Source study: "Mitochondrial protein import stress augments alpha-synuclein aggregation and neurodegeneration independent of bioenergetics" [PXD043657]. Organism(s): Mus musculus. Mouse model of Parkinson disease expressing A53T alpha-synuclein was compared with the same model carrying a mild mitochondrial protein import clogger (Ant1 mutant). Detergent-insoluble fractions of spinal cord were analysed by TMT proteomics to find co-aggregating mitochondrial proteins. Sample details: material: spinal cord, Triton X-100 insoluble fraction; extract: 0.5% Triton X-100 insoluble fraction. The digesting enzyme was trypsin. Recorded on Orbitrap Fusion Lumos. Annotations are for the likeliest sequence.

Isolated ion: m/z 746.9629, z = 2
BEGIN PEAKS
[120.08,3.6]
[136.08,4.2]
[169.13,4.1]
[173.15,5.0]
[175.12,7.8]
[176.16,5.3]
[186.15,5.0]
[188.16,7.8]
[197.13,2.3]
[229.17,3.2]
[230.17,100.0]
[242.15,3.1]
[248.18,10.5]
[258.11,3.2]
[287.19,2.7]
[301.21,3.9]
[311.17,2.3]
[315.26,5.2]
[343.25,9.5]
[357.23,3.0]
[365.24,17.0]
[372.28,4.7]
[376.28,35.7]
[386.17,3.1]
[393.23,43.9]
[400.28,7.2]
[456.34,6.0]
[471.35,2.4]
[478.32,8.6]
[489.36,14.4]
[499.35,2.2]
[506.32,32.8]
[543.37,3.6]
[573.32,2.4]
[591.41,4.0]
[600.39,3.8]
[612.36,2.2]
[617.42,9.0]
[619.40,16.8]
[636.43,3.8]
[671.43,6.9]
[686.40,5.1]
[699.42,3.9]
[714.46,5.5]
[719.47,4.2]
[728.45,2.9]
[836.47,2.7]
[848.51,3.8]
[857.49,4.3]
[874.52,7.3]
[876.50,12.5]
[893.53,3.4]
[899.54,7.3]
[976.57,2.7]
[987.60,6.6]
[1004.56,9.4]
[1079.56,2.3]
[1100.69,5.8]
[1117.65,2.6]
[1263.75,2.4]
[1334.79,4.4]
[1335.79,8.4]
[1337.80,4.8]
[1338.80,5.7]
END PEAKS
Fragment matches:
cleaved tag	230.17
b1+	393.23
y1+	376.28
b2+	506.32
a1+	365.24
b3+	619.40
y2+	489.36
b5+	876.50
b6+	1004.56
y3+	617.42
a2+	478.32
y5+	874.52
y6+	987.60
y7+	1100.69
y5-NH3+	857.49
immonium Y	136.08
a3+	591.41
y3-NH3+	600.39
a5+	848.51
int QE	258.11
int LQ	242.15
int QEQ	386.17
y4-H2O+	728.45
a6+	976.57
b7+	1117.65
y2-H2O+	471.35
Interpretation: (+229.16)-YLLQEQLK(+229.16), probability 99%
Molecular formula: C64[13C]8H119N13[15N]2O18; Matched intensity: 67%; Bonds covered: 6 of 7; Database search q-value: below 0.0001; Source protein: Lon protease homolog, mitochondrial (Lonp1, Q8CGK3); Residues: 383-390; Species: Mus musculus; Residues the ladder does not order: Q4-E5